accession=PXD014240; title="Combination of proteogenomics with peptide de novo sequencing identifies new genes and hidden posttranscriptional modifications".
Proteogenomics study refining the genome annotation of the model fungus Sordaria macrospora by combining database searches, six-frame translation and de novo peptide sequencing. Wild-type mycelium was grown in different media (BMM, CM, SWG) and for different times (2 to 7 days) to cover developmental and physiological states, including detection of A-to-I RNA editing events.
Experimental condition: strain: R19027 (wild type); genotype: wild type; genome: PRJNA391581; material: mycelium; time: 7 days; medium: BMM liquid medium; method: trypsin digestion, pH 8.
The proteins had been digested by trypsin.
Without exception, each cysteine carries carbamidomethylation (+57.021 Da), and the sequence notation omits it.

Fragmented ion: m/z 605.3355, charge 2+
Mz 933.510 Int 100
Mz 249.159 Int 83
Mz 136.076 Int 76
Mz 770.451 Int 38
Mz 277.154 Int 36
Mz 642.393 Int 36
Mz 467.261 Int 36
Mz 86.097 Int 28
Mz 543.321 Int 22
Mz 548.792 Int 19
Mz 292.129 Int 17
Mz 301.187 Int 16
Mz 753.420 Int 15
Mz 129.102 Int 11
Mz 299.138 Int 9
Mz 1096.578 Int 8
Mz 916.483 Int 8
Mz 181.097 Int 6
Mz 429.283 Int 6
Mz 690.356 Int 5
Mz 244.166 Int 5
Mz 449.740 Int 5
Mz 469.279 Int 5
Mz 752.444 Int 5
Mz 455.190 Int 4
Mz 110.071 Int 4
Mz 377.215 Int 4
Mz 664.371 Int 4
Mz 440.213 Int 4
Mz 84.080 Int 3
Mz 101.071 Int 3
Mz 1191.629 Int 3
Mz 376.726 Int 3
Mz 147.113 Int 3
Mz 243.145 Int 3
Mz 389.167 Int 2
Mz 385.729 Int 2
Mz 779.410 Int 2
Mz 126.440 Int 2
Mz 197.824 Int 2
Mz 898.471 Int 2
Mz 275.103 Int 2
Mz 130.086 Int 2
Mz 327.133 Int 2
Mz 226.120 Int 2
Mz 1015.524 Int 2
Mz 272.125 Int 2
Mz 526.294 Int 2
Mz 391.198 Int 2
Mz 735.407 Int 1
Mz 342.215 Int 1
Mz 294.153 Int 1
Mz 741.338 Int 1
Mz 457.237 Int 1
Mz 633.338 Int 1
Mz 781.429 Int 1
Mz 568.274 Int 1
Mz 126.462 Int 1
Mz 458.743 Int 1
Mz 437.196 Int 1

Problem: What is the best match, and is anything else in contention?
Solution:
1. LYYQVNKGPK: very strong

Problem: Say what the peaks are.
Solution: y_1 147.11, y_2 244.17, y_3 301.19, y_4 429.28, y_5 543.32, y_6 642.39, y_7 770.45, y_7++ 385.73, y_8 933.51, y_8++ 467.26, y_9 1096.58, y_9++ 548.79, b_2 277.15, b_3 440.21, b_4 568.27, y_1-H2O 129.10, y_1-NH3 130.09, y_5-NH3 526.29, y_7-NH3 753.42, y_7-NH3++ 377.22, y_8-NH3 916.48, y_8-NH3++ 458.74, a_2 249.16, int NK 243.15, int YQ 292.13, int YY-CO 299.14, int YY 327.13, int VNK 342.22, int YQV 391.20, int YYQ 455.19, imm K-NH3 84.08, imm L/I 86.10, imm Q 101.07, imm Y 136.08

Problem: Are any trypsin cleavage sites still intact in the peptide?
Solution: Yes, 1; the enzyme did not cut after K7.

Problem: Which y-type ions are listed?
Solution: y1, y2, y3, y4, y5, y6, y7, y8 and y9.

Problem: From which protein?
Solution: MARVEL domain-containing protein (SMACR_07127, A0A8S8ZWL3), residues 202 to 211.